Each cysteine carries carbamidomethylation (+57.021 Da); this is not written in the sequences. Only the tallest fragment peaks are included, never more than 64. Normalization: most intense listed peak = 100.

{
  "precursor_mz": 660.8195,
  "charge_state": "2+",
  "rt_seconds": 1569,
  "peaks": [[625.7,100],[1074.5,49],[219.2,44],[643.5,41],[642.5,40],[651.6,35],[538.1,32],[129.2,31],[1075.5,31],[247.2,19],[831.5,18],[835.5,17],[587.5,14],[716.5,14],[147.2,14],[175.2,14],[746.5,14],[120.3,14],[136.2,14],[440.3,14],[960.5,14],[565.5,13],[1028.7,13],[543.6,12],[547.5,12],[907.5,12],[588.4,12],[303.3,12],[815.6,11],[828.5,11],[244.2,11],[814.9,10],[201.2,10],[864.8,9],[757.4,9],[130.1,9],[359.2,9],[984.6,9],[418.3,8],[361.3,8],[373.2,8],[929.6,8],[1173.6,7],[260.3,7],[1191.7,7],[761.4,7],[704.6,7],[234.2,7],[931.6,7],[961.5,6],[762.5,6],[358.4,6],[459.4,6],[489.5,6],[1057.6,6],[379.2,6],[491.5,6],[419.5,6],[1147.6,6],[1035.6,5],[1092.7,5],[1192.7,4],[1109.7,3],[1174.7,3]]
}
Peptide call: FVNEDIYHQR - 0.99
Modified residues: none
Calculated mass: 1319.6258 Da
Error: -1.1 ppm
Intensity explained: 38%
Cleavages seen: 8 of 9
Measured neutral mass: 1319.624 Da
Order not shown by the fragments: I6-Y7
Assigned peaks:
136.2	imm. Y
175.2	y1
219.2	a2
247.2	b2
303.3	y2
361.3	b3
440.3	y3
538.1	y8++
587.5	y9++
651.6	p-H2O++
716.5	y5
831.5	y6
960.5	y7
961.5	y7 isotope
1057.6	y8-NH3
1074.5	y8
1075.5	y8 isotope
1173.6	y9
1174.7	y9 isotope

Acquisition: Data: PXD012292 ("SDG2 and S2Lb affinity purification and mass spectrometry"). The sample comes from Arabidopsis thaliana. Experimental condition: material: seedlings; time: 10 days old. The proteins underwent trypsin digestion. Analysis was carried out on Orbitrap Fusion. Fragments were measured at unit resolution, so match them within 0.5 m/z.